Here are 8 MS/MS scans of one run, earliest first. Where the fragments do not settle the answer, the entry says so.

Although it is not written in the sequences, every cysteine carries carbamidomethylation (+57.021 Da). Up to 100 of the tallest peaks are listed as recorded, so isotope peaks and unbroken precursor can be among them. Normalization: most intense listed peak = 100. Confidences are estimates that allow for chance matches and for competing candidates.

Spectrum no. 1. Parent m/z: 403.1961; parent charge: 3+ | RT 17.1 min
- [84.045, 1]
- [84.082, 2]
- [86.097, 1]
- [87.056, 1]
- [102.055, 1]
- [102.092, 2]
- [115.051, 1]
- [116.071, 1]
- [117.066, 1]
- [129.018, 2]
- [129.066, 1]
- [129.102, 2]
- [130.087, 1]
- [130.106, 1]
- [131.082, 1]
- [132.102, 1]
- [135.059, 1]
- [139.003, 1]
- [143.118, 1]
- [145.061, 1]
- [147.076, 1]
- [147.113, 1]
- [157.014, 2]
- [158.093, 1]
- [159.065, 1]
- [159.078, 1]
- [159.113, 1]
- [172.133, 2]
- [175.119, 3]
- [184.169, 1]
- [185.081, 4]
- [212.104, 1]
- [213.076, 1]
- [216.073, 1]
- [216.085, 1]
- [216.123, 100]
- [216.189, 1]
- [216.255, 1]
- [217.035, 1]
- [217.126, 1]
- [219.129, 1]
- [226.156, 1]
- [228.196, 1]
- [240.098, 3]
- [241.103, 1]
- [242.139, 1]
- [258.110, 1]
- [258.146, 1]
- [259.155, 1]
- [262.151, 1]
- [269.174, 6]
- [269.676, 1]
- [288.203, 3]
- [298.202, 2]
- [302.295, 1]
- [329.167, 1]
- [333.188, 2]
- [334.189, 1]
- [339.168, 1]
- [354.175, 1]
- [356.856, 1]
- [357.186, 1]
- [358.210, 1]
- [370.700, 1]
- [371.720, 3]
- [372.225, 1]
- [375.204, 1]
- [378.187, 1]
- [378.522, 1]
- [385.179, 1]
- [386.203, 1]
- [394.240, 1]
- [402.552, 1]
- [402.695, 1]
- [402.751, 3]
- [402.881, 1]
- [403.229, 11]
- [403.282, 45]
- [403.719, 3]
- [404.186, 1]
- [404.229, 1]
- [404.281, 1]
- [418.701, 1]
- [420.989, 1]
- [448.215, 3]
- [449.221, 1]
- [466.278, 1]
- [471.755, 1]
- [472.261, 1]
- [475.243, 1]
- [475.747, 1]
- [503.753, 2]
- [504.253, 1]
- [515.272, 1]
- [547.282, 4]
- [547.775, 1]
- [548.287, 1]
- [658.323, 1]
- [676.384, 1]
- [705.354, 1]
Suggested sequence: no peptide assigned

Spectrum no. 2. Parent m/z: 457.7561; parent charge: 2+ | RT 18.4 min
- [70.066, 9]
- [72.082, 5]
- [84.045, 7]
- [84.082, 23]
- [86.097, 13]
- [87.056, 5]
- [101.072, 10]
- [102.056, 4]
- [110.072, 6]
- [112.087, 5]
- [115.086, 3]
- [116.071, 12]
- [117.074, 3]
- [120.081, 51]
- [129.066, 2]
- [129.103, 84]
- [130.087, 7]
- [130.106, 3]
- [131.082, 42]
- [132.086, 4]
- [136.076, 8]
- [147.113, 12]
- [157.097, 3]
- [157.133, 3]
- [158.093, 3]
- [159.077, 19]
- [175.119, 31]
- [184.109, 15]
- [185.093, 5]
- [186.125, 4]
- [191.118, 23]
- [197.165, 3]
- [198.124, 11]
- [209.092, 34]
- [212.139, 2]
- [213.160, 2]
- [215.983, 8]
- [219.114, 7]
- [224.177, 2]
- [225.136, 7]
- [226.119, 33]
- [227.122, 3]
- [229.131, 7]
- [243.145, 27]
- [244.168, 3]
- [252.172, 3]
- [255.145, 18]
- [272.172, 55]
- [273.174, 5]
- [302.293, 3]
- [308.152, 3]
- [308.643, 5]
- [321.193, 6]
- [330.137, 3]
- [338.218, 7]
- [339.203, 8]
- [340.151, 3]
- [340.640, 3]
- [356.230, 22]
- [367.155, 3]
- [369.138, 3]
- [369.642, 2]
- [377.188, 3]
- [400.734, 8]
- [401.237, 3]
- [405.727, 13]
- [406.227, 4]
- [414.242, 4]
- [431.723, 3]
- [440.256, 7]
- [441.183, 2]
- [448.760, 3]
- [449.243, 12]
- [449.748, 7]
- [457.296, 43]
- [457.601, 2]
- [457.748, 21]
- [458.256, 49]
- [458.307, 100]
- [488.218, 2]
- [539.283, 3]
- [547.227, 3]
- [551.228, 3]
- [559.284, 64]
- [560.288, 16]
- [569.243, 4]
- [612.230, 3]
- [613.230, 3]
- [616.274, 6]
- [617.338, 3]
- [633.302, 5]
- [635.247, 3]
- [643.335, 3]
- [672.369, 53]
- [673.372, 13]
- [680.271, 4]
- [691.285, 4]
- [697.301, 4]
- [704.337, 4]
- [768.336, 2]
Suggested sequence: NKITGEPR
ID confidence: 80%
Alternative assignments: none found
Peak assignments:
- y5, 559.28
- y2, 272.17
- y6, 672.37
- b2-NH3, 226.12
- y1, 175.12
- b2, 243.15
- K-NH3 immonium, 84.08
- b3, 356.23
- y2-NH3, 255.15
- y5 isotope, 560.29
- L/I immonium, 86.10
- y6 isotope, 673.37
- precursor-NH3^2+, 449.24
- P immonium, 70.07
- y7^2+, 400.73
- b3-NH3, 339.20
- b3-H2O, 338.22
- b2-H2O, 225.14
- E-H2O immonium, 84.05
- precursor-NH3^2+ isotope, 449.75
- a1, 87.06
- R-NH3 immonium, 112.09
- y2 isotope, 273.17
- E immonium, 102.06
- y7^2+ isotope, 401.24
- y1-NH3, 158.09
- b6, 643.34
- b2-NH3 isotope, 227.12
Another precursor seems to contribute: FAQQM(ox)M(ox)K, 2+, precursor 458.21. Ions: y1 147.11, b2 219.11, y3 441.18, y4 569.24, y5 697.30, y6 768.34

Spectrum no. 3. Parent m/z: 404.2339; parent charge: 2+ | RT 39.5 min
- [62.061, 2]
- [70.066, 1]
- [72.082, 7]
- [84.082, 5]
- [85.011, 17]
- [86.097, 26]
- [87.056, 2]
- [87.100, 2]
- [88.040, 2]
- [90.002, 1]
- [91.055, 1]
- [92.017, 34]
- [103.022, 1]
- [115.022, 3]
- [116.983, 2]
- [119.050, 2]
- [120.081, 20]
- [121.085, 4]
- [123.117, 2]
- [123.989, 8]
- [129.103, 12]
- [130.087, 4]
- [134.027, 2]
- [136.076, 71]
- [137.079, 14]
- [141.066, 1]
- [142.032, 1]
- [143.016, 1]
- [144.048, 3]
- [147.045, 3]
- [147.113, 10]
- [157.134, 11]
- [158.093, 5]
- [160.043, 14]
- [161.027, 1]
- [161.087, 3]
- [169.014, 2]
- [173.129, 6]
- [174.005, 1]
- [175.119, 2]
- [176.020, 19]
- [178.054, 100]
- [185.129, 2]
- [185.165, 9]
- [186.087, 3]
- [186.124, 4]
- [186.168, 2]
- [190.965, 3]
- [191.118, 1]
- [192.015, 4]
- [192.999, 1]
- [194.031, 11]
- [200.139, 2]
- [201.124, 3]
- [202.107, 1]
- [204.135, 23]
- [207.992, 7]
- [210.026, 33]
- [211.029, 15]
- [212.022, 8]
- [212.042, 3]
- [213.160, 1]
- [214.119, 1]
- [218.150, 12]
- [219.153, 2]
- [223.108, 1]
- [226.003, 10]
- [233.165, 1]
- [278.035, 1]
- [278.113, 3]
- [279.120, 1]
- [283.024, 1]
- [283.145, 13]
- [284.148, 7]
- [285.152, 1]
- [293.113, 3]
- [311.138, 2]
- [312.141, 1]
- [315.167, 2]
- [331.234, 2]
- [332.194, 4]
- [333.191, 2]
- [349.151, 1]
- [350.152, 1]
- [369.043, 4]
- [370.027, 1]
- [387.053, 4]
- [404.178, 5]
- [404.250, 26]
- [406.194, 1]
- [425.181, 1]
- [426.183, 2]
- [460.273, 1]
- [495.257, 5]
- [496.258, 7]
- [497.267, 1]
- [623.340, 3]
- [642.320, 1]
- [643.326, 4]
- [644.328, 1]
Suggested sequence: IAEYLAK
ID confidence: 50%
Alternative assignments: ALYEIAK (5%)
The fragments do not clearly separate these candidates.
Peak assignments, taking the likeliest candidate:
- Y immonium, 136.08
- L/I immonium, 86.10
- Y immonium isotope, 137.08
- y2, 218.15
- y1-H2O, 129.10
- a2, 157.13
- y1, 147.11
- K-NH3 immonium, 84.08
- y1-NH3, 130.09
- y5, 623.34
- y2-NH3, 201.12
- y2 isotope, 219.15
- b2, 185.13
- L/I immonium isotope, 87.10
- y2-H2O, 200.14
- y3, 331.23

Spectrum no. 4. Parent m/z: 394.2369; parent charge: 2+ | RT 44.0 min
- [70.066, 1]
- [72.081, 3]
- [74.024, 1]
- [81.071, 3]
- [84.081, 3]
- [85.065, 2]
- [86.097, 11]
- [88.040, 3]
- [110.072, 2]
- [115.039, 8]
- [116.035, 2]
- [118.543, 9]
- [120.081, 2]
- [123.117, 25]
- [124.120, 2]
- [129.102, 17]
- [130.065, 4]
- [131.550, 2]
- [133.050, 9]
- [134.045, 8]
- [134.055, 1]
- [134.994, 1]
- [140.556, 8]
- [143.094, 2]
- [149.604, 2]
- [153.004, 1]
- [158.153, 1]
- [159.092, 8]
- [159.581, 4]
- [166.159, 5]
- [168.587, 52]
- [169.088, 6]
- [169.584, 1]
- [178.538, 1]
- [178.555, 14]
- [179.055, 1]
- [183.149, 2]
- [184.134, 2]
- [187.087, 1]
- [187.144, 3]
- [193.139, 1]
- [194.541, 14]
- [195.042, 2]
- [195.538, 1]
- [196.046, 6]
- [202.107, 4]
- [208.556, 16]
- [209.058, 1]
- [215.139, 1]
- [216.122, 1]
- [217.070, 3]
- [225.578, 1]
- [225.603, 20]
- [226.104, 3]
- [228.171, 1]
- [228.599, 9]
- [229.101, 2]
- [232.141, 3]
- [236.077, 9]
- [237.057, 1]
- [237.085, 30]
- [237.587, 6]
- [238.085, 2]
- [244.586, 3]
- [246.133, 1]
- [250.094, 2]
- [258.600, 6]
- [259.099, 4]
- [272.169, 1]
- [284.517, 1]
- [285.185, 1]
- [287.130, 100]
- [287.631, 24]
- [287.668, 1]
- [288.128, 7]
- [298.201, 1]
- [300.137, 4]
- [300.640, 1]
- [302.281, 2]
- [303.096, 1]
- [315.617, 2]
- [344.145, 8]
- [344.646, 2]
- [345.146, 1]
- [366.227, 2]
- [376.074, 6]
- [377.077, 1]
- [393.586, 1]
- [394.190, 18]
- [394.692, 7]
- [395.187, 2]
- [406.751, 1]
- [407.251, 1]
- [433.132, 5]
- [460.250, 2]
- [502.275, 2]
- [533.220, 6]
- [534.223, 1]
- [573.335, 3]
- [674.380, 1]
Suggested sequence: ITILDGR
ID confidence: 50%
Alternative assignments: none found
Peak assignments:
- L/I immonium, 86.10
- y5, 573.34
- a2, 187.14
- y2, 232.14
- D immonium, 88.04
- y4, 460.25
- b2, 215.14
- y6, 674.38

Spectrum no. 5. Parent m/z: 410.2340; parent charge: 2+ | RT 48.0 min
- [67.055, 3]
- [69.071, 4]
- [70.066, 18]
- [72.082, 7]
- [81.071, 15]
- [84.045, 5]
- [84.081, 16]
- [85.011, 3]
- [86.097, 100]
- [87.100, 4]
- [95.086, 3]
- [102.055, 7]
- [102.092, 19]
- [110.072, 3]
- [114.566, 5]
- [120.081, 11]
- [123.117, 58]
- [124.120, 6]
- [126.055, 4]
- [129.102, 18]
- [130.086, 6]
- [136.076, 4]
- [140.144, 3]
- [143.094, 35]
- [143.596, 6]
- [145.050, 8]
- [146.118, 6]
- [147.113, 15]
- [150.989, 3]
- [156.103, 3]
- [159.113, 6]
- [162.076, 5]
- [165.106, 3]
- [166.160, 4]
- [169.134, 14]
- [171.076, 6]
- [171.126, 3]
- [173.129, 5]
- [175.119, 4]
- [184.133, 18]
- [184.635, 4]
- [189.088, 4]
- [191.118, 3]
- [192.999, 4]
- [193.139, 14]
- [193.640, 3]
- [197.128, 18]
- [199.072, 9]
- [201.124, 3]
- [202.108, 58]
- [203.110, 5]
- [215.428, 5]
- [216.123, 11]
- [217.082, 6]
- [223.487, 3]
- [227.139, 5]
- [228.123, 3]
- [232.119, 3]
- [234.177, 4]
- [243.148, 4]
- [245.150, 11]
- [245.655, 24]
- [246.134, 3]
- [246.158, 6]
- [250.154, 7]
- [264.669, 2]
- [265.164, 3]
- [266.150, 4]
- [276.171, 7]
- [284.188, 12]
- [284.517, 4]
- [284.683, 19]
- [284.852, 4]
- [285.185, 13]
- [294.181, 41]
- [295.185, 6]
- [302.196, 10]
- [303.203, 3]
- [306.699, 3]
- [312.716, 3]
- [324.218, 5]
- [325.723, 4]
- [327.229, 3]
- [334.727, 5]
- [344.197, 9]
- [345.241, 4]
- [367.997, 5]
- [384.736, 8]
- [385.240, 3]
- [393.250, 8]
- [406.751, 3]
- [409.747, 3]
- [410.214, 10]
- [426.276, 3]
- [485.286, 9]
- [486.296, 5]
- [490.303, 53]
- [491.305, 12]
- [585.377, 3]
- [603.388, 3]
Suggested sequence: ESIPVFK
ID confidence: 80%
Alternative assignments: none found
Peak assignments:
- L/I immonium, 86.10
- y4, 490.30
- y2, 294.18
- y4^2+, 245.66
- P immonium, 70.07
- y1-H2O, 129.10
- K-NH3 immonium, 84.08
- y1, 147.11
- y4 isotope, 491.31
- F immonium, 120.08
- y5^2+, 302.20
- b2-H2O, 199.07
- internal PVF, 344.20
- y3, 393.25
- a1, 102.06
- V immonium, 72.08
- y2-H2O, 276.17
- y1-NH3, 130.09
- y4^2+ isotope, 246.16
- b2, 217.08
- y2 isotope, 295.19
- E-H2O immonium, 84.05
- L/I immonium isotope, 87.10
- a2, 189.09
- y5, 603.39

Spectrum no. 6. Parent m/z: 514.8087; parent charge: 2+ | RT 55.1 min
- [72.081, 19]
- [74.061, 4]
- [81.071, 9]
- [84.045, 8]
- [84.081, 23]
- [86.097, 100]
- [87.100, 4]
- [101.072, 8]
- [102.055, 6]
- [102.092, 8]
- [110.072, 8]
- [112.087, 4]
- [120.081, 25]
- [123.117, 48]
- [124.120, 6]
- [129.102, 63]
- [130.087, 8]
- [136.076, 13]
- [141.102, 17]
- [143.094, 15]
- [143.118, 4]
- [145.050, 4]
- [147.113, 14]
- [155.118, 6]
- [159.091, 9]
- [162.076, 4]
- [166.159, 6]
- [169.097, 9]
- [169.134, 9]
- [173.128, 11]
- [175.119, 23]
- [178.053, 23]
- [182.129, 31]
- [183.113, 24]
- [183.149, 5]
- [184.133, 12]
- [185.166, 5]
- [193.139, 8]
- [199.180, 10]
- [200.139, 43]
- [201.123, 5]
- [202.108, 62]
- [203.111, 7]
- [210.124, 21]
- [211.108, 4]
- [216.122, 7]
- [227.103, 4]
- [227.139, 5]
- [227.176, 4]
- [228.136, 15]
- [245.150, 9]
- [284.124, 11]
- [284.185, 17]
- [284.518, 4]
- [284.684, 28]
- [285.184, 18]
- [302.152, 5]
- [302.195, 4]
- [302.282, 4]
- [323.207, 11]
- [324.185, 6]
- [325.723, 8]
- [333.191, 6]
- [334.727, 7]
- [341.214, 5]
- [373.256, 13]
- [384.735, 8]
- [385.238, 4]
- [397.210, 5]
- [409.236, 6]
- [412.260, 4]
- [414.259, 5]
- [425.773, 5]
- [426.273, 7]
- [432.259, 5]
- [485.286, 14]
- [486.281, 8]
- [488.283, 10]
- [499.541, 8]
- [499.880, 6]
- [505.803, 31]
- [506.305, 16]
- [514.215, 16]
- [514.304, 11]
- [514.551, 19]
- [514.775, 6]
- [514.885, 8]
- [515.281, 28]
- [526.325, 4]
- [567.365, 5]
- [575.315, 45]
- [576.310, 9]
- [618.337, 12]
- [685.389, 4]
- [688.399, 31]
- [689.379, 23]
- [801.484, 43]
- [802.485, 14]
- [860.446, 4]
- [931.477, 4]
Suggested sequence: AGVLAQLQTK
ID confidence: 35%
Alternative assignments: none found
Peak assignments:
- L/I immonium, 86.10
- y1-H2O, 129.10
- a3, 200.14
- y7, 801.48
- precursor-H2O^2+, 505.80
- y6, 688.40
- K-NH3 immonium, 84.08
- b3-H2O, 210.12
- V immonium, 72.08
- precursor-H2O^2+ isotope, 506.31
- b3, 228.14
- y7 isotope, 802.49
- y1, 147.11
- b4-H2O, 323.21
- y1-NH3, 130.09
- a2, 101.07
- Q-NH3 immonium, 84.05
- internal LAQL, 426.27
- b4, 341.21
- b5, 412.26
- L/I immonium isotope, 87.10
- T immonium, 74.06

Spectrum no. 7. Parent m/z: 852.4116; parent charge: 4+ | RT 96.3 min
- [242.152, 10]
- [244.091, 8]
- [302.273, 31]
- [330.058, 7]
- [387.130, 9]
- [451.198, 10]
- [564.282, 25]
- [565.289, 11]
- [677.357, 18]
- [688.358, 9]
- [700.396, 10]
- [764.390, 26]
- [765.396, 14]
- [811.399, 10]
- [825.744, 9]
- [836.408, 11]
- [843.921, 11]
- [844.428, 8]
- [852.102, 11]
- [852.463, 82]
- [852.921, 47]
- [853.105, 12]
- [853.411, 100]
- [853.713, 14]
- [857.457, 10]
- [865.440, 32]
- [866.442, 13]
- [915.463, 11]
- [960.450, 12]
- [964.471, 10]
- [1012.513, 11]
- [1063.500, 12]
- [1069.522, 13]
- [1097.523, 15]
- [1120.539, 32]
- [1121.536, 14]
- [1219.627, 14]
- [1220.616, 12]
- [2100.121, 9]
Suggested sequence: unidentified

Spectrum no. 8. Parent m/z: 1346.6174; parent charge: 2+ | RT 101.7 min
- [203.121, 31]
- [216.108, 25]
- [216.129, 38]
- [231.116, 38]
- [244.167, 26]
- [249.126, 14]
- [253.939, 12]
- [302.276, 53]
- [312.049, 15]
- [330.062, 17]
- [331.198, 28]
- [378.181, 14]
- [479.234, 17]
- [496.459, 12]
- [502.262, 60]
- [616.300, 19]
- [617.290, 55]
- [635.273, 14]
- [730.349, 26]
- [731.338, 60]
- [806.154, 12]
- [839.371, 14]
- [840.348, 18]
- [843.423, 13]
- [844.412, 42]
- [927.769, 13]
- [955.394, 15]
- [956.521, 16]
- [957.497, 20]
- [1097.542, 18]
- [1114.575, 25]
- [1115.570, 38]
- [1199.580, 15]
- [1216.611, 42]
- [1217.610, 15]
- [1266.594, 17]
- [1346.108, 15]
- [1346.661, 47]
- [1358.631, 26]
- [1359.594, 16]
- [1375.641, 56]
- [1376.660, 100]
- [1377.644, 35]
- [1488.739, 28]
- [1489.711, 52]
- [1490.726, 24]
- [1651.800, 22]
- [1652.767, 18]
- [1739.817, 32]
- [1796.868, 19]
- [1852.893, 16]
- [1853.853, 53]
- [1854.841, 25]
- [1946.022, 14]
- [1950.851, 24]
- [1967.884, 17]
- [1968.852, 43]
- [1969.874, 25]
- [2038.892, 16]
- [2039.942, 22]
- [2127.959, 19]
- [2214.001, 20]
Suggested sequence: unknown

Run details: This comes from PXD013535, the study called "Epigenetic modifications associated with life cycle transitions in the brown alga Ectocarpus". The sample was obtained from Ectocarpus siliculosus. Recorded for this sample: strain: Ec32; material: histones from isolated nuclei; extract: acid-extracted histones, SDS-PAGE gel band, protease digest. Proteins were subjected to digestion with trypsin. These are HCD spectra acquired on Q Exactive HF-X.